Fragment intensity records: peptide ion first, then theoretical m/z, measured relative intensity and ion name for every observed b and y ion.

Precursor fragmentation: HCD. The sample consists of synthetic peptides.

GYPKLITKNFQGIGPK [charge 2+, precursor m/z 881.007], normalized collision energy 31
147.113;40 "y1"
221.092;20 "b2"
244.166;130 "y2"
301.187;280 "y3"
318.145;10 "b3"
414.271;50 "y4"
446.240;50 "b4"
471.293;130 "y5"
559.324;240 "b5"
599.351;40 "y6"
601.848;20 "y11²⁺"
658.390;110 "y12²⁺"
672.408;130 "b6"
722.438;80 "y13²⁺"
746.420;70 "y7"
770.964;1000 "y14²⁺"
773.456;30 "b7"
852.496;50 "y15²⁺"
860.462;220 "y8"
988.557;170 "y9"
1015.594;30 "b9"
1089.605;450 "y10"
1202.689;440 "y11"
1290.720;30 "b11"
1315.773;250 "y12"
1347.742;20 "b12"
1443.868;40 "y13"
1460.826;50 "b13"
1517.848;20 "b14"
1540.921;20 "y14"

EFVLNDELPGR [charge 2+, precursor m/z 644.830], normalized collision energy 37
175.119;190 "y1"
232.140;76 "y2"
277.118;1000 "b2"
329.193;912 "y3"
376.187;165 "b3"
442.277;468 "y4"
571.320;646 "y5"
686.347;392 "y6"
800.390;912 "y7"
913.474;861 "y8"
1012.542;304 "y9"

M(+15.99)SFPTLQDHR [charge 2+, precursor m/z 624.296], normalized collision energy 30
175.119;80 "y1"
235.075;330 "b2"
312.178;310 "y2"
382.143;370 "b3"
427.205;40 "y3"
433.728;230 "y7²⁺"
507.262;140 "y8²⁺"
555.263;110 "y4"
668.347;70 "y5"
769.395;80 "y6"
866.448;1000 "y7"
1013.516;110 "y8"
1100.548;40 "y9"

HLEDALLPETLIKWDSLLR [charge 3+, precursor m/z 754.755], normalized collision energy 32
175.119;270 "y1"
251.150;570 "b2"
488.319;280 "y4"
515.806;100 "y8²⁺"
566.257;140 "b5"
603.346;220 "y5"
622.872;160 "y10²⁺"
679.341;540 "b6"
735.919;880 "y12²⁺"
789.425;880 "y6"
792.425;1000 "b7"
884.522;130 "y15²⁺"
917.520;660 "y7"
942.035;170 "y16²⁺"
1006.557;300 "y17²⁺"
1030.604;400 "y8"
1143.688;140 "y9"
1470.832;730 "y12"